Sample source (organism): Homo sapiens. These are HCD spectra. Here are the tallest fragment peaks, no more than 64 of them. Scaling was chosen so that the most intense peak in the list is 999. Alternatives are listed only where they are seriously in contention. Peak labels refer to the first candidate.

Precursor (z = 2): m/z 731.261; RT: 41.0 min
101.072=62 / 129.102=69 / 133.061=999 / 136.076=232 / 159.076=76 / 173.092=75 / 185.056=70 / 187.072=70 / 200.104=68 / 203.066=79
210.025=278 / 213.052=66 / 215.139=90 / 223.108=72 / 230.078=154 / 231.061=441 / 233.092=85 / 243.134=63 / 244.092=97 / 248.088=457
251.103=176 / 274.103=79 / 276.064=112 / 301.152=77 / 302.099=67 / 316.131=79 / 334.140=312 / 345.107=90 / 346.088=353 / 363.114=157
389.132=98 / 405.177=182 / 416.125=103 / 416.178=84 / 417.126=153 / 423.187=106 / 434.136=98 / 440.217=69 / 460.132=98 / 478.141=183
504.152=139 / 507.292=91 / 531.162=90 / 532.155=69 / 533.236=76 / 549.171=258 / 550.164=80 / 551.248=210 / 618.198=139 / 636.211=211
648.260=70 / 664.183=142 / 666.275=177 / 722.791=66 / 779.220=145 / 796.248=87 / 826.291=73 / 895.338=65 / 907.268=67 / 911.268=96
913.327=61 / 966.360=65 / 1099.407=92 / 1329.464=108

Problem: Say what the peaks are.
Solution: 133.061 y1 +N, 248.088 y2 +D, 363.114 y3 +D, 478.141 y4 +D, 549.171 y5 +A, 636.211 y6 +S, 796.248 y7 +C[+57.0215], 911.268 y8 +D, 251.103 b2 +YS, 423.187 b4 +TA, 551.248 b5 +Q, 666.275 b6 +D, 826.291 b7 +C[+57.0215], 913.327 b8 +S, 1099.407 b10 +AD, 1329.464 b12 +DD, 230.078 y2-18, 231.061 y2-17, 345.107 y3-18, 346.088 y3-17, 460.132 y4-18, 531.162 y5-18, 532.155 y5-17, 618.198 y6-18, 779.220 y7-17, 233.092 b2-18, 334.140 b3-18, 405.177 b4-18, 533.236 b5-18, 648.260 b6-18, 895.338 b8-18, 966.360 b9-18, 223.108 a2, 159.076 internal-SA, 173.092 internal-TA, 187.072 internal-AD, 200.104 internal-AQ, 244.092 internal-QD, 274.103 internal-SAD, 276.064 internal-DC[+57.0215], 301.152 internal-TAQ, 302.099 internal-ADD, 389.132 internal-SADD, 416.178 internal-TAQD, 417.126 internal-ADDD, 434.136 internal-DC[+57.0215]SA, 101.072 imm(Q), 136.076 imm(Y)

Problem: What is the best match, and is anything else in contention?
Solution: YSTAQDC[+57.0215]SADDDN - 0.99